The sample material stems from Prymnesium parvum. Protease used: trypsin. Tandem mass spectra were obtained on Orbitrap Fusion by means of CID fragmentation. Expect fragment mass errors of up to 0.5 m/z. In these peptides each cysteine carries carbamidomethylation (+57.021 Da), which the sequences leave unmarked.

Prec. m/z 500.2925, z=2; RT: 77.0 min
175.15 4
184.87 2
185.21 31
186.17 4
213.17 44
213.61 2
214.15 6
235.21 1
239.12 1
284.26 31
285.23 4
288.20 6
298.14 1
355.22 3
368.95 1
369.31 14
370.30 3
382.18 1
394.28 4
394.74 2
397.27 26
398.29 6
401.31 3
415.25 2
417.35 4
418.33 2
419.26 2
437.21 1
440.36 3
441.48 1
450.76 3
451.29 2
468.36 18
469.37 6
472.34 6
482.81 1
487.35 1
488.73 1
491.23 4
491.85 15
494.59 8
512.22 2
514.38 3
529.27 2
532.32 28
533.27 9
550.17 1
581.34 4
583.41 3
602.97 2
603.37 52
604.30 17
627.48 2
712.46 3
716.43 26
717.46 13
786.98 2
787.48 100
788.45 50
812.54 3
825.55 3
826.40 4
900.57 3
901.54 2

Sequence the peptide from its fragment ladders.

The uncharged mass of the precursor at m/z 500.2925 (2+) is 998.570 Da.

y series from the C-terminal end, starting value H2O + H+ (19.018):
y1 175.15: +156.13 = R
y2 288.20: +113.05 = L/I
y3 417.35: +129.15 = E
y4 532.32: +114.97 = D
y5 603.37: +71.05 = A
y6 716.43: +113.06 = L/I
y7 787.48: +71.05 = A
y8 900.57: +113.09 = L/I
What remains between the final y ion and the whole peptide (MH+)? 99.01 = V

b ladder from the N-terminus, baseline proton = 1.007:
b2 213.17: +212.16 = a mass that would fit D + P, or L/I + V
b3 284.26: +71.09 = A
b4 397.27: +113.01 = L/I
b5 468.36: +71.09 = A
b6 583.41: +115.05 = D
b7 712.46: +129.05 = E
b8 825.55: +113.09 = L/I
MH+ less water exceeds the last b ion by 156.02, corresponding to R

Answer: the peptide is VLALADELR, with calculated mass 998.576 Da. Note that the steps do not separate L from I.

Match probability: 0.99
Peak annotations: y1 (175.15); a2 (185.21); b2 (213.17); b3 (284.26); y2 (288.20); a4 (369.31); y7 2+ (394.28); b4 (397.27); b4 13C (398.29); y3 (417.35); a5 (440.36); y8 2+ (450.76); b5 (468.36); b5 13C (469.37); y4-H2O (514.38); y4 (532.32); y4 13C (533.27); b6 (583.41); y5 (603.37); y5 13C (604.30); b7 (712.46); y6 (716.43); y6 13C (717.46); y7 (787.48); y7 13C (788.45); b8 (825.55); y8 (900.57); y8 13C (901.54)